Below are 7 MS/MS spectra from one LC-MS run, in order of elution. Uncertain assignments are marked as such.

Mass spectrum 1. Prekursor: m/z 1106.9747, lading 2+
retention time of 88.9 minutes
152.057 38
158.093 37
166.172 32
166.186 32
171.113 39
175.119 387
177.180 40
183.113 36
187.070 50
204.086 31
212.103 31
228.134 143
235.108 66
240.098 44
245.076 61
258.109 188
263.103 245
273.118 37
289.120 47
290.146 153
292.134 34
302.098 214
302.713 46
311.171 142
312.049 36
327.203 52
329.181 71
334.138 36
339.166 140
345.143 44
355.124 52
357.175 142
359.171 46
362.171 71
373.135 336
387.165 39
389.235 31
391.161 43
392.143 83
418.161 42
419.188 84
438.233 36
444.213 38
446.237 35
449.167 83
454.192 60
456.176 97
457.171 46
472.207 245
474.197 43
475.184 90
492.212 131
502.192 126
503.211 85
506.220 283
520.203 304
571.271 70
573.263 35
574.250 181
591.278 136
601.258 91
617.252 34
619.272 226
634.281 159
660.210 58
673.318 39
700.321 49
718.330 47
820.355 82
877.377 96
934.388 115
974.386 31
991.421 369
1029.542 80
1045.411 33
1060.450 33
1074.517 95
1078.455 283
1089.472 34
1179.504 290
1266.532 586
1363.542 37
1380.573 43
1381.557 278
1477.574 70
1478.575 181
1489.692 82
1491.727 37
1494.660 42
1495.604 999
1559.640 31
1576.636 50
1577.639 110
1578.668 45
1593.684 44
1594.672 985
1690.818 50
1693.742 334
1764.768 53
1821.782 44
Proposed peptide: FDEGAVVNN(+0.98)STSGGGWQSEDR, fairly confident; or FDEGAVVN(+0.98)NSTSGGGWQSEDR, doubtful
Too few site-determining ions to place the modification firmly.
Identified fragments (best match): 175.119 -> y1; 290.146 -> y2; 419.188 -> y3; 506.220 -> y4; 634.281 -> y5; 820.355 -> y6; 877.377 -> y7; 991.421 -> y9; 1078.455 -> y10; 1179.504 -> y11; 1266.532 -> y12; 1381.557 -> y13; 1495.604 -> y14; 1594.672 -> y15; 1693.742 -> y16; 1764.768 -> y17; 1821.782 -> y18; 263.103 -> b2; 392.143 -> b3; 449.167 -> b4; 520.203 -> b5; 619.272 -> b6; 158.093 -> y1-NH3; 273.118 -> y2-NH3; 617.252 -> y5-NH3; 974.386 -> y9-NH3; 1060.450 -> y10-H2O; 1363.542 -> y13-H2O; 1478.575 -> y14-NH3; 1577.639 -> y15-NH3; 502.192 -> b5-H2O; 601.258 -> b6-H2O; 235.108 -> a2; 492.212 -> a5; 591.278 -> a6; 171.113 -> AV internal; 187.070 -> EG internal; 228.134 -> GAV internal; 240.098 -> EGA-H2O internal; 245.076 -> DE internal; 258.109 -> EGA internal; 302.098 -> DEG internal; 327.203 -> GAVV internal; 345.143 -> QSE internal; 357.175 -> EGAV internal; 373.135 -> DEGA internal

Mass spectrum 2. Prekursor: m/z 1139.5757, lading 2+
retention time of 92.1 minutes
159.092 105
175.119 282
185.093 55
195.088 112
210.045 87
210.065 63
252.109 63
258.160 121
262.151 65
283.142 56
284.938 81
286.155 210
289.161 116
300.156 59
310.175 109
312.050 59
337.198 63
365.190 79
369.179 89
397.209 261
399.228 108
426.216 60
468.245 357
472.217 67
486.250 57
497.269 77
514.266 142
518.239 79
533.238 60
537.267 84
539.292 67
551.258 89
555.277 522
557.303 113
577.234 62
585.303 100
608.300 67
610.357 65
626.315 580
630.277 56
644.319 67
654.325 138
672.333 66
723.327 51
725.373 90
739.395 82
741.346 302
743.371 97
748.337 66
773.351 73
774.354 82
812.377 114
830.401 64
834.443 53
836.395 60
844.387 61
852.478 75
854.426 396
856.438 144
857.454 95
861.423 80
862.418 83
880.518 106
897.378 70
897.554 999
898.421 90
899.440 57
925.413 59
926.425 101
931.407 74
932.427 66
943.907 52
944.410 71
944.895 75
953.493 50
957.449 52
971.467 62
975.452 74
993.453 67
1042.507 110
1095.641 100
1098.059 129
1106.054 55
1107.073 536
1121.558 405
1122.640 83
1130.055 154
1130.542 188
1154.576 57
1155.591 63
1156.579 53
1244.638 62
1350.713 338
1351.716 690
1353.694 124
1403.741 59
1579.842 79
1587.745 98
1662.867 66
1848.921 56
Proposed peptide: HGGLGEM(+15.99)NIPVLADTNHQISR selected as M+3, doubtful; or HGGLGEM(+15.99)NIPVLADTN(+0.98)HQISR selected as M+2, doubtful; or HGGLGEM(+15.99)NIPVLADTNHQ(+0.98)ISR selected as M+2, doubtful
Deamidation and a 13C precursor both add about 1 Da.
Identified fragments (best match): 175.119 -> y1; 262.151 -> y2; 1350.713 -> y12; 195.088 -> b2; 252.109 -> b3; 365.190 -> b4; 551.258 -> b6; 925.413 -> b9; 854.426 -> y15-NH3²⁺; 748.337 -> b8-CH4SO; 861.423 -> b9-CH4SO; 1042.507 -> b20-NH3²⁺; 337.198 -> a4; 1351.716 -> y12+i

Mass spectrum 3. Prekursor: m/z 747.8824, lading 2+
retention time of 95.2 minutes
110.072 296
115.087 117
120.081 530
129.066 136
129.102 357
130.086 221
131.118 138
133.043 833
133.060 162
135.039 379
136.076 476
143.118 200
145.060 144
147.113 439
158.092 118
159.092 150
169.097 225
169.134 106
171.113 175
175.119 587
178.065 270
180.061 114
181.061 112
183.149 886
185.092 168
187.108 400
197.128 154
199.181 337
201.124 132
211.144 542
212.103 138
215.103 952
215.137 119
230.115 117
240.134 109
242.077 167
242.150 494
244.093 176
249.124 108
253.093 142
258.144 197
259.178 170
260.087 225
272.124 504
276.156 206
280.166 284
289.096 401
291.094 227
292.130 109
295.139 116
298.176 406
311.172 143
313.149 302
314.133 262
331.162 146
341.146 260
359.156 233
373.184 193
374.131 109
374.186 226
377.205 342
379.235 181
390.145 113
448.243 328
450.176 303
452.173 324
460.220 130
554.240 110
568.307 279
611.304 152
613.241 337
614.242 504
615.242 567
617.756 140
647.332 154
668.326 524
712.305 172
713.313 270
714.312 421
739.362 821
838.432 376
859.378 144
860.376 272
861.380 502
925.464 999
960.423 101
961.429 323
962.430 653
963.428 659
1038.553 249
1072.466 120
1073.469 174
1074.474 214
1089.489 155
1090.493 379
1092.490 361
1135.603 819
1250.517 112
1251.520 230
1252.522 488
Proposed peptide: VDGSPLSVAGYATEK selected as M+1, confident
Identified fragments: 147.113 -> y1; 276.156 -> y2; 377.205 -> y3; 448.243 -> y4; 611.304 -> y5; 668.326 -> y6; 739.362 -> y7; 838.432 -> y8; 925.464 -> y9; 1038.553 -> y10; 1135.603 -> y11; 568.307 -> y11²⁺; 215.103 -> b2; 272.124 -> b3; 359.156 -> b4; 129.102 -> y1-H2O; 130.086 -> y1-NH3; 258.144 -> y2-H2O; 341.146 -> b4-H2O; 187.108 -> a2; 331.162 -> a4; 242.077 -> DGS-H2O internal; 260.087 -> DGS internal; 280.166 -> SPL-H2O internal; 292.130 -> AGY internal; 298.176 -> SPL internal; 136.076 -> Y immonium

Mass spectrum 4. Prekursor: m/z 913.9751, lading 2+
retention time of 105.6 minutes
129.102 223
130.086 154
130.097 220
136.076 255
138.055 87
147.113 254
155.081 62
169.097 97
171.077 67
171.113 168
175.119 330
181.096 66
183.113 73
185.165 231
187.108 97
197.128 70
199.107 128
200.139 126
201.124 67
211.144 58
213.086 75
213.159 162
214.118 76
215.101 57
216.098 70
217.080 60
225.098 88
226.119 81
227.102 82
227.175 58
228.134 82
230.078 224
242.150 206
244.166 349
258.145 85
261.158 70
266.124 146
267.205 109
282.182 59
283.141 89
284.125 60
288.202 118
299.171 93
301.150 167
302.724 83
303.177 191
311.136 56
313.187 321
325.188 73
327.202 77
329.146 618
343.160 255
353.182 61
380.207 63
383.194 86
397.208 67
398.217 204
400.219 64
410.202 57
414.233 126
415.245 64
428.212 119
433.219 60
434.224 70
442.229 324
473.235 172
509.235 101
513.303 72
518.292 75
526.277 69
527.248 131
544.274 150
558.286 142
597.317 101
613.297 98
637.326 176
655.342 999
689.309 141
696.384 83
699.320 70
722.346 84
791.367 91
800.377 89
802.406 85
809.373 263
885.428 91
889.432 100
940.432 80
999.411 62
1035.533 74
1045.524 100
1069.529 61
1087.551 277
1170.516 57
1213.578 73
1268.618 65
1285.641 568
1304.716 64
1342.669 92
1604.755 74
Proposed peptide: IVDGGVPTPTSFPPDAQK selected as M+1, confident
Identified fragments: 147.113 -> y1; 558.286 -> y5; 655.342 -> y6; 802.406 -> y7; 889.432 -> y8; 1087.551 -> y10; 544.274 -> y10²⁺; 1285.641 -> y12; 213.159 -> b2; 442.229 -> b5; 129.102 -> y1-H2O; 130.086 -> y1-NH3; 258.145 -> y2-NH3; 637.326 -> y6-H2O; 1069.529 -> y10-H2O; 1268.618 -> y12-NH3; 185.165 -> a2; 414.233 -> a5; 214.118 -> GGV internal; 230.078 -> DGG internal; 284.125 -> PDA internal; 329.146 -> VDGG internal; 397.208 -> PTPT internal; 509.235 -> PPDAQ internal

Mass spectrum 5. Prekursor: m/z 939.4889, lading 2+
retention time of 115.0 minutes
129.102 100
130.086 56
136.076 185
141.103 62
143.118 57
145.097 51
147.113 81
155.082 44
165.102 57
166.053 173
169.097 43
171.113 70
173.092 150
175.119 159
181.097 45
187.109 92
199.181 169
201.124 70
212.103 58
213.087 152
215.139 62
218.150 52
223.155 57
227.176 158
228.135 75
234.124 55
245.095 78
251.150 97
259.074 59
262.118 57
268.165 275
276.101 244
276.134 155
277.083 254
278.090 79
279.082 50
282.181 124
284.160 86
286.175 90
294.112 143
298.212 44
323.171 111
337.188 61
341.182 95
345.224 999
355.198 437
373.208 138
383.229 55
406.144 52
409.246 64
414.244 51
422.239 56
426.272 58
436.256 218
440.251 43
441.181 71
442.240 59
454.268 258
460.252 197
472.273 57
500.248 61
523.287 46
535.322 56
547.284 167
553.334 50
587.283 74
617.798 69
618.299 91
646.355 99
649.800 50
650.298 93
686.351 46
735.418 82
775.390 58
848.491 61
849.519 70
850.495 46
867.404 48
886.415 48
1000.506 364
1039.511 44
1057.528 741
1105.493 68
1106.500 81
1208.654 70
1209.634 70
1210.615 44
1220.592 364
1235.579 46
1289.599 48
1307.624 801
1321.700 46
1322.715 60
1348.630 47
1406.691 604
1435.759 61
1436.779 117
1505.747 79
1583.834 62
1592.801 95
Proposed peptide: ATLSVVSYGPQEVSN(+0.98)GLR, confident
Identified fragments: 175.119 -> y1; 345.224 -> y3; 460.252 -> y4; 547.284 -> y5; 646.355 -> y6; 775.390 -> y7; 1000.506 -> y9; 1057.528 -> y10; 1220.592 -> y11; 1307.624 -> y12; 1406.691 -> y13; 1592.801 -> y15; 173.092 -> b2; 286.175 -> b3; 373.208 -> b4; 472.273 -> b5; 442.240 -> y4-H2O; 1039.511 -> y10-H2O; 155.082 -> b2-H2O; 268.165 -> b3-H2O; 355.198 -> b4-H2O; 454.268 -> b5-H2O; 553.334 -> b6-H2O; 145.097 -> a2; 143.118 -> GL-CO internal; 169.097 -> SV-H2O internal; 171.113 -> GL internal; 187.109 -> SV internal; 201.124 -> LS internal; 215.139 -> TL internal; 136.076 -> Y immonium

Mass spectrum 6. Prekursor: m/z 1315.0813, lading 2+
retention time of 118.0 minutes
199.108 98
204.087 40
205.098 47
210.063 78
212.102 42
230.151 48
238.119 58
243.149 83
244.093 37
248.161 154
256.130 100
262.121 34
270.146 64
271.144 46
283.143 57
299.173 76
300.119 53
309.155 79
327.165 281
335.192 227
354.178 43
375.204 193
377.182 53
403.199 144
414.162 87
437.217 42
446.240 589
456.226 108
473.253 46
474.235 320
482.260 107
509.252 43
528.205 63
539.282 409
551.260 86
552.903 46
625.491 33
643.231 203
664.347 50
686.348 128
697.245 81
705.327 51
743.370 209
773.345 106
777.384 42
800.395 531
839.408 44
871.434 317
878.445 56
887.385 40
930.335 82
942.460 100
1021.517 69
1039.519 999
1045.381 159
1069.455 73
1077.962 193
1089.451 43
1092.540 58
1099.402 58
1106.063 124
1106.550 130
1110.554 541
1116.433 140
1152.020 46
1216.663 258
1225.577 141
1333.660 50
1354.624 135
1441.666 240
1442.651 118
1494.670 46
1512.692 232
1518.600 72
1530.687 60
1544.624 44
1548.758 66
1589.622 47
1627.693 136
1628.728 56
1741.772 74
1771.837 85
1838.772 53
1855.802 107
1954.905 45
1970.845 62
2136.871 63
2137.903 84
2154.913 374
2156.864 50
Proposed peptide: APTGFPSDNNDASEDAPAAGGFGFSTK selected as M+1, confident
Identified fragments: 248.161 -> y2; 335.192 -> y3; 482.260 -> y4; 539.282 -> y5; 686.348 -> y6; 743.370 -> y7; 800.395 -> y8; 871.434 -> y9; 942.460 -> y10; 1039.519 -> y11; 1110.554 -> y12; 1225.577 -> y13; 1354.624 -> y14; 1441.666 -> y15; 1512.692 -> y16; 1741.772 -> y18; 1855.802 -> y19; 1970.845 -> y20; 2154.913 -> y22; 1077.962 -> y22²⁺; 270.146 -> b3; 327.165 -> b4; 474.235 -> b5; 773.345 -> b8; 887.385 -> b9; 1518.600 -> b15; 1589.622 -> b16; 230.151 -> y2-H2O; 1021.517 -> y11-H2O; 1092.540 -> y12-H2O; 1494.670 -> y16-H2O; 1838.772 -> y19-NH3; 2137.903 -> y22-NH3; 1069.455 -> y22-NH3²⁺; 309.155 -> b4-H2O; 456.226 -> b5-H2O; 299.173 -> a4; 446.240 -> a5; 199.108 -> PT internal; 205.098 -> GF internal; 238.119 -> PTG-H2O internal; 256.130 -> PTG internal; 300.119 -> PSD internal; 354.178 -> PAAGG internal; 403.199 -> PTGF internal; 414.162 -> PSDN internal; 528.205 -> PSDNN internal; 643.231 -> PSDNND internal

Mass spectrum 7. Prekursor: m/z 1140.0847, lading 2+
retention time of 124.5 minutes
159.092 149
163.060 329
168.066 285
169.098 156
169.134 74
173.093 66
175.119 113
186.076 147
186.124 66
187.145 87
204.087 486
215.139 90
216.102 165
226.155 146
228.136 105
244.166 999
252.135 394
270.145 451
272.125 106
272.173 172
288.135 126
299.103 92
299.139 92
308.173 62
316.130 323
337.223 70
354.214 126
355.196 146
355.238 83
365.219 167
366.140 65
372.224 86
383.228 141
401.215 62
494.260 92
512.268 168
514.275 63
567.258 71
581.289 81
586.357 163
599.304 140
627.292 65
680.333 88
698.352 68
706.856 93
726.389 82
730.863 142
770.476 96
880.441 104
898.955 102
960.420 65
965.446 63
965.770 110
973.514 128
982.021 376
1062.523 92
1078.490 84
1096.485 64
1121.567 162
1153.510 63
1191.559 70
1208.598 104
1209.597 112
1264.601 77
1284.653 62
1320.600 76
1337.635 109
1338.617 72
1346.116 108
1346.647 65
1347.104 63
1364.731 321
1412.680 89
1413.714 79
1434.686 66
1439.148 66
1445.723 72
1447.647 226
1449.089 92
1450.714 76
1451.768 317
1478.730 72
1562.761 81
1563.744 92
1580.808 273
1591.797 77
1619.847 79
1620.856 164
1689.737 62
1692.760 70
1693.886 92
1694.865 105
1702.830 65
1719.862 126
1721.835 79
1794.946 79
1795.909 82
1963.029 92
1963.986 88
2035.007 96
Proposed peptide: WEPATIESPQTHMALTLQPK selected as M+1, confident
Identified fragments: 244.166 -> y2; 372.224 -> y3; 586.357 -> y5; 770.476 -> y7; 1364.731 -> y12; 1451.768 -> y13; 726.389 -> y13²⁺; 1580.808 -> y14; 1693.886 -> y15; 1794.946 -> y16; 1963.029 -> y18; 982.021 -> y18²⁺; 316.130 -> b2; 698.352 -> b6; 2035.007 -> b18; 226.155 -> y2-H2O; 354.214 -> y3-H2O; 355.196 -> y3-NH3; 973.514 -> y18-NH3²⁺; 567.258 -> b5-H2O; 680.333 -> b6-H2O; 288.135 -> a2; 252.135 -> PAT-H2O internal; 270.145 -> PAT internal; 383.228 -> PATI internal; 512.268 -> PATIE internal; 599.304 -> PATIES internal; 159.092 -> W immonium

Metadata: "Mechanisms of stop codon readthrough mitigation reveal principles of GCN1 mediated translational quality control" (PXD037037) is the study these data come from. Species listed for the study: Caenorhabditis elegans and Homo sapiens. Peptides were produced with trypsin as the protease. Measured on Q Exactive HF (HCD).